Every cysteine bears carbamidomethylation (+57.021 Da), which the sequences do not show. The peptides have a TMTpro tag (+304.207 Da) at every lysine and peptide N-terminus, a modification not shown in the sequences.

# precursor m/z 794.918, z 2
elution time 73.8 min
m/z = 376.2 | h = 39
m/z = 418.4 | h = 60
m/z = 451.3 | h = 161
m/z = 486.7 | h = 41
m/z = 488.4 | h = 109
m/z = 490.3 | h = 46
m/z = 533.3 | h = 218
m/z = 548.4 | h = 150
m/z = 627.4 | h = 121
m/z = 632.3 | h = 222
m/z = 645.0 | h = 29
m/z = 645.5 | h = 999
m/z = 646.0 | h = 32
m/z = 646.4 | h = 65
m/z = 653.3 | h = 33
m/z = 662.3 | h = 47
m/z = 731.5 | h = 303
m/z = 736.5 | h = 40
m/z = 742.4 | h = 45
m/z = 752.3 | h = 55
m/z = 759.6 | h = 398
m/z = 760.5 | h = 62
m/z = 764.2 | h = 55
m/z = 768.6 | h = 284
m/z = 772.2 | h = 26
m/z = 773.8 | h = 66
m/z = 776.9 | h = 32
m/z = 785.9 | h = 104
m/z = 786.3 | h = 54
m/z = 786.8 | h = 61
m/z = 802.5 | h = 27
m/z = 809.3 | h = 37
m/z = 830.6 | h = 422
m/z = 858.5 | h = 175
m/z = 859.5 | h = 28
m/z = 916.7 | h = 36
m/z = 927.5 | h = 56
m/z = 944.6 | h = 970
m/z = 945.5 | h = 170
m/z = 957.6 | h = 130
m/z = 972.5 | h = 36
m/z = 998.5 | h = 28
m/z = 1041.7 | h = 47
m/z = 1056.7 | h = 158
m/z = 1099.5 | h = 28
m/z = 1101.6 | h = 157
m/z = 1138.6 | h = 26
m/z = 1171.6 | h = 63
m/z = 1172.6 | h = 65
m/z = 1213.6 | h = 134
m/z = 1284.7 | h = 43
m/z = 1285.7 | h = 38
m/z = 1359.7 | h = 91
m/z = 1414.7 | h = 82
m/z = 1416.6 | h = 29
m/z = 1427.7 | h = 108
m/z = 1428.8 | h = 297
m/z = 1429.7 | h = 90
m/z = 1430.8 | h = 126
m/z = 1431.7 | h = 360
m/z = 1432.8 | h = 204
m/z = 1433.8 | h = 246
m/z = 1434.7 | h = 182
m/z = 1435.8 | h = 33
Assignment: ANTAFYEALER
Reliability: 99%
Other contenders: n/a
Modifications: only the fixed ones; Chemical formula: C65[13C]7H110N16[15N]2O22; Calculated mass: 1587.8218 Da; Share of listed intensity explained: 23%; Backbone bonds with an ion: 9 of 10; Protein: Alternative dihydrofolate reductase 3 (KY5_4457c, A0A291QDE8); Position in protein: 14-24; Residues whose order the peaks leave open: L9-E10
Peak labels:
m/z = 376.2 | h = 39 | assignment = b1+
m/z = 418.4 | h = 60 | assignment = unassigned
m/z = 451.3 | h = 161 | assignment = unassigned
m/z = 486.7 | h = 41 | assignment = unassigned
m/z = 488.4 | h = 109 | assignment = y4+
m/z = 490.3 | h = 46 | assignment = b2+
m/z = 533.3 | h = 218 | assignment = unassigned
m/z = 548.4 | h = 150 | assignment = unassigned
m/z = 627.4 | h = 121 | assignment = unassigned
m/z = 632.3 | h = 222 | assignment = unassigned
m/z = 645.0 | h = 29 | assignment = unassigned
m/z = 645.5 | h = 999 | assignment = b4-NH3+
m/z = 646.0 | h = 32 | assignment = unassigned
m/z = 646.4 | h = 65 | assignment = unassigned
m/z = 653.3 | h = 33 | assignment = unassigned
m/z = 662.3 | h = 47 | assignment = b4+
m/z = 731.5 | h = 303 | assignment = unassigned
m/z = 736.5 | h = 40 | assignment = unassigned
m/z = 742.4 | h = 45 | assignment = unassigned
m/z = 752.3 | h = 55 | assignment = unassigned
m/z = 759.6 | h = 398 | assignment = unassigned
m/z = 760.5 | h = 62 | assignment = unassigned
m/z = 764.2 | h = 55 | assignment = unassigned
m/z = 768.6 | h = 284 | assignment = unassigned
m/z = 772.2 | h = 26 | assignment = unassigned
m/z = 773.8 | h = 66 | assignment = unassigned
m/z = 776.9 | h = 32 | assignment = unassigned
m/z = 785.9 | h = 104 | assignment = precursor-H2O++
m/z = 786.3 | h = 54 | assignment = unassigned
m/z = 786.8 | h = 61 | assignment = unassigned
m/z = 802.5 | h = 27 | assignment = unassigned
m/z = 809.3 | h = 37 | assignment = b5+
m/z = 830.6 | h = 422 | assignment = unassigned
m/z = 858.5 | h = 175 | assignment = unassigned
m/z = 859.5 | h = 28 | assignment = unassigned
m/z = 916.7 | h = 36 | assignment = unassigned
m/z = 927.5 | h = 56 | assignment = y7+
m/z = 944.6 | h = 970 | assignment = unassigned
m/z = 945.5 | h = 170 | assignment = unassigned
m/z = 957.6 | h = 130 | assignment = unassigned
m/z = 972.5 | h = 36 | assignment = b6+
m/z = 998.5 | h = 28 | assignment = y8+
m/z = 1041.7 | h = 47 | assignment = unassigned
m/z = 1056.7 | h = 158 | assignment = unassigned
m/z = 1099.5 | h = 28 | assignment = y9+
m/z = 1101.6 | h = 157 | assignment = b7+
m/z = 1138.6 | h = 26 | assignment = unassigned
m/z = 1171.6 | h = 63 | assignment = unassigned
m/z = 1172.6 | h = 65 | assignment = b8+
m/z = 1213.6 | h = 134 | assignment = y10+
m/z = 1284.7 | h = 43 | assignment = unassigned
m/z = 1285.7 | h = 38 | assignment = unassigned
m/z = 1359.7 | h = 91 | assignment = unassigned
m/z = 1414.7 | h = 82 | assignment = b10+
m/z = 1416.6 | h = 29 | assignment = unassigned
m/z = 1427.7 | h = 108 | assignment = unassigned
m/z = 1428.8 | h = 297 | assignment = unassigned
m/z = 1429.7 | h = 90 | assignment = unassigned
m/z = 1430.8 | h = 126 | assignment = unassigned
m/z = 1431.7 | h = 360 | assignment = unassigned
m/z = 1432.8 | h = 204 | assignment = unassigned
m/z = 1433.8 | h = 246 | assignment = unassigned
m/z = 1434.7 | h = 182 | assignment = unassigned
m/z = 1435.8 | h = 33 | assignment = unassigned

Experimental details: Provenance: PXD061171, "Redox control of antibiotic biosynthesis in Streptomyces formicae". Material from Streptomyces formicae was analysed. The sample: material: whole-cell biomass; medium: SFM agar; time: 5 days growth. Proteins were digested with trypsin. The measurements used Orbitrap Eclipse as the mass spectrometer and CID for fragmentation. Fragments were measured at unit resolution, so match them within 0.5 m/z.